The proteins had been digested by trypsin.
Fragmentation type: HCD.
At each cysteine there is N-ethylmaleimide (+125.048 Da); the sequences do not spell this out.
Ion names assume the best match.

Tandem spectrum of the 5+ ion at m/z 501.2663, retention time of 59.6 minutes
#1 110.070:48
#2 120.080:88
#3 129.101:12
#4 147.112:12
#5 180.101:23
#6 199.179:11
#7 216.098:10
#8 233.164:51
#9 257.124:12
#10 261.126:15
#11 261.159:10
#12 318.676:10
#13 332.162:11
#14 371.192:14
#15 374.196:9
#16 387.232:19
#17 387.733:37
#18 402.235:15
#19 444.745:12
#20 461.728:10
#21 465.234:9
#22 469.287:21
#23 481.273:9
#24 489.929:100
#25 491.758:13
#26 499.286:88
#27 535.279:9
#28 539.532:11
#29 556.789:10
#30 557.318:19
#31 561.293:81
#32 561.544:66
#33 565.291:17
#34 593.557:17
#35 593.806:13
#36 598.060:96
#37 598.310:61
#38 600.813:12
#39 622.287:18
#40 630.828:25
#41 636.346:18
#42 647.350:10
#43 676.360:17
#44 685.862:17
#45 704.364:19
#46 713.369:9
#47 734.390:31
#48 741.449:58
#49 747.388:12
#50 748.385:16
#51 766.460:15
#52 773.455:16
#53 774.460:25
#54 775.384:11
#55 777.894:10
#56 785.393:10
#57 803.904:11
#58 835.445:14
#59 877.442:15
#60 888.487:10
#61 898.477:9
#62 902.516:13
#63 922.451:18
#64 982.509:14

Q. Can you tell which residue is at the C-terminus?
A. It is lysine (K).

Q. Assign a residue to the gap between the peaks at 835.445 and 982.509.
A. The spacing of 147.064 matches phenylalanine (F), whose residue mass is 147.068.

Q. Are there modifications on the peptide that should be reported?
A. Modifications to report: none.

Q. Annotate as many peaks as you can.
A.
mz,ion
147.11,y1 +K
402.24,y4 +PGT
499.29,y5 +P
636.35,y6 +H
318.68,y6^2
835.45,y8 +AQ
982.51,y9 +F
491.76,y9^2
565.29,y10^2 +F
600.81,y11^2 +A
685.86,y13^2 +GL
734.39,y14^2 +P
489.93,y14^3
647.35,y18^3
676.36,y19^3 +S
261.16,b2 +LF
898.48,b8
129.10,y1-18
481.27,y5-18
374.20,y7-17^2
233.16,a2
216.10,int. SQ
110.07,immonium H
120.08,immonium F

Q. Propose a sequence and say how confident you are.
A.
- LFSQSHVVHPGLAFFAQHPPGTK [high, 99%]